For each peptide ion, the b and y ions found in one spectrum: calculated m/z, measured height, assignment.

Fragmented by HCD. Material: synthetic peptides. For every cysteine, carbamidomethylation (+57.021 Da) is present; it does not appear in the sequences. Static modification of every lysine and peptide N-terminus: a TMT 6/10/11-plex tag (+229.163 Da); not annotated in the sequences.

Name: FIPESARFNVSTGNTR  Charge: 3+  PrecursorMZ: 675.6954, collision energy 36
```text
175.1190: 52% y1
276.1666: 6% y2
377.2386: 65% b1
390.2096: 2% y3
447.2310: 9% y4
490.3227: 87% b2
515.7978: 19% b7++
548.2787: 14% y5
576.2994: 3% y10++
587.3754: 1% b3
589.3320: 3% b8++
611.8180: 6% y11++
635.3107: 47% y6
646.3535: 22% b9++
655.3340: 72% y12++
695.8876: 14% b10++
716.4180: 41% b4
719.8553: 4% y13++
734.3792: 21% y7
739.4037: 13% b11++
768.3817: 100% y14++
789.9275: 10% b12++
803.4501: 16% b5
818.4382: 20% b13++
824.9237: 38% y15++
848.4221: 28% y8
874.4872: 11% b6
875.4597: 31% b14++
925.9836: 25% b15++
995.4905: 37% y9
```

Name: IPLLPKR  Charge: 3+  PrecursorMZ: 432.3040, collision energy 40
```text
175.1190: 42% y1
315.2184: 9% y3++
343.2543: 100% b1
371.7605: 4% y4++
428.3025: 3% y5++
440.3070: 14% b2
476.8289: 78% y6++
553.3911: 44% b3
560.8965: 4% b6++
629.4296: 13% y3
666.4752: 9% b4
742.5137: 4% y4
855.5977: 5% y5
952.6505: 18% y6
```

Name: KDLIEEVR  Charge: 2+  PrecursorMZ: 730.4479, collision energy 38
```text
175.1190: 100% y1
274.1874: 86% y2
403.2299: 15% y3
464.8152: 16% b4++
529.3365: 22% b5++
532.2725: 7% y4
593.8578: 44% b6++
643.3920: 16% b7++
702.4550: 35% b2
758.4407: 41% y6
815.5391: 9% b3
873.4677: 7% y7
928.6232: 12% b4
1057.6658: 16% b5
1186.7084: 22% b6
1285.7767: 16% b7
```

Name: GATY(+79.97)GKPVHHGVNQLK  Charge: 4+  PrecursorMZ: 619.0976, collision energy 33
```text
287.1917: 3% b1
358.2288: 3% b2
366.2343: 7% y4++
376.2757: 50% y1
483.9267: 9% b9+++
489.3598: 37% y2
512.8087: 94% y7++
529.6130: 40% b10+++
548.6202: 66% b11+++
558.7964: 28% b6++
581.3381: 13% y8++
581.6429: 66% b12+++
617.4184: 24% y3
656.8570: 31% b8++
662.3434: 49% b14+++
679.3987: 11% y10++
700.0381: 13% b15+++
702.3062: 20% b4
706.0538: 3% y14+++
725.3864: 100% b9++
731.4613: 53% y4
793.9159: 19% b10++
830.5297: 14% y5
871.9608: 3% b12++
887.5512: 39% y6
```

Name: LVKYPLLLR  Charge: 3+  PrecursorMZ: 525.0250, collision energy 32
```text
175.1190: 74% y1
288.2030: 3% y2
306.2156: 1% y5++
343.2543: 11% b1
400.2939: 20% b3++
401.2871: 3% y3
442.3227: 5% b2
481.8256: 46% b4++
514.3712: 1% y4
530.3520: 3% b5++
566.3762: 11% y7++
586.8940: 78% b6++
611.4239: 16% y5
615.9104: 21% y8++
643.4360: 100% b7++
699.9781: 47% b8++
774.4872: 5% y6
```

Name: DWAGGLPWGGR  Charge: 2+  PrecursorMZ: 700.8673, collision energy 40
```text
175.1190: 30% y1
232.1404: 6% y2
289.1619: 11% y3
345.1971: 100% b1
475.2412: 5% y4
531.2765: 25% b2
572.2939: 35% y5
602.3136: 17% b3
659.3350: 14% b4
685.3780: 5% y6
716.3565: 84% b5
742.3995: 7% y7
799.4210: 26% y8
829.4406: 57% b6
870.4581: 28% y9
926.4933: 2% b7
1056.5374: 74% y10
1112.5726: 2% b8
1169.5941: 1% b9
```

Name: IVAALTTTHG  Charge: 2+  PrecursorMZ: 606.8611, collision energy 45
```text
213.0982: 70% y2
314.1459: 7% y3
343.2543: 51% b1
415.1936: 2% y4
442.3227: 41% b2
513.3598: 69% b3
516.2413: 1% y5
584.3969: 100% b4
697.4810: 28% b5
798.5287: 6% b6
```

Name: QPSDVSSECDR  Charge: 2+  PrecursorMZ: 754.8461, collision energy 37
```text
175.1190: 44% y1
290.1459: 3% y2
358.2288: 89% b1
450.1765: 13% y3
542.3136: 2% b3
576.2353: 2% y10++
579.2191: 3% y4
657.3405: 39% b4
666.2512: 4% y5
753.2832: 10% y6
756.4089: 11% b5
843.4410: 8% b6
852.3516: 46% y7
930.4730: 5% b7
967.3785: 4% y8
1054.4105: 6% y9
1059.5156: 8% b8
1151.4634: 100% y10
1334.5731: 14% b10
```

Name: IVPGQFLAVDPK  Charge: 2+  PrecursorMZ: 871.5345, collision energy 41
```text
343.2543: 69% b1
376.2757: 13% y1
442.3227: 34% b2
473.3285: 100% y2
588.3555: 3% y3
596.3969: 2% b4
687.4238: 1% y4
724.4555: 4% b5
758.4610: 1% y5
871.5239: 3% b6
984.6080: 2% b7
1055.6451: 1% b8
1269.7405: 1% b10
```

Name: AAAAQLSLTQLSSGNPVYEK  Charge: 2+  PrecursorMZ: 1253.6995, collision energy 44
```text
301.2073: 59% b1
372.2444: 82% b2
376.2757: 44% y1
443.2816: 96% b3
505.3183: 21% y2
514.3187: 79% b4
642.3773: 100% b5
668.3817: 39% y3
755.4613: 41% b6
767.4501: 5% y4
842.4933: 34% b7
864.5028: 29% y5
955.5774: 9% b8
978.5458: 3% y6
1035.5673: 3% y7
1056.6251: 9% b9
1122.5992: 2% y8
1184.6836: 3% b10
1209.6312: 4% y9
1322.7153: 1% y10
```

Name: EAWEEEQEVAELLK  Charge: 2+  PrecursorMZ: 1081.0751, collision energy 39
```text
359.2128: 82% b1
376.2757: 100% y1
430.2499: 80% b2
489.3598: 51% y2
602.4438: 39% y3
616.3292: 40% b3
731.4865: 21% y4
745.3718: 43% b4
802.5236: 35% y5
874.4144: 33% b5
901.5920: 16% y6
1003.4570: 27% b6
1030.6345: 10% y7
1131.5156: 20% b7
1158.6931: 7% y8
1260.5582: 33% b8
1287.7357: 6% y9
1359.6266: 15% b9
1416.7783: 5% y10
1430.6637: 9% b10
1545.8209: 4% y11
1559.7063: 9% b11
1672.7904: 3% b12
1731.9003: 2% y12
1785.8744: 1% b13
1802.9374: 1% y13
```

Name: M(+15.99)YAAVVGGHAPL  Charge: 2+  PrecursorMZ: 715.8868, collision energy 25
```text
229.1547: 10% y2
300.1918: 3% y3
437.2507: 1% y4
551.2936: 1% y6
566.2946: 50% b9++
601.8131: 100% b10++
650.3395: 2% b11++
682.3431: 1% b4
781.4116: 2% b5
880.4800: 2% b6
994.5229: 3% b8
1131.5818: 2% b9
1202.6189: 2% b10
```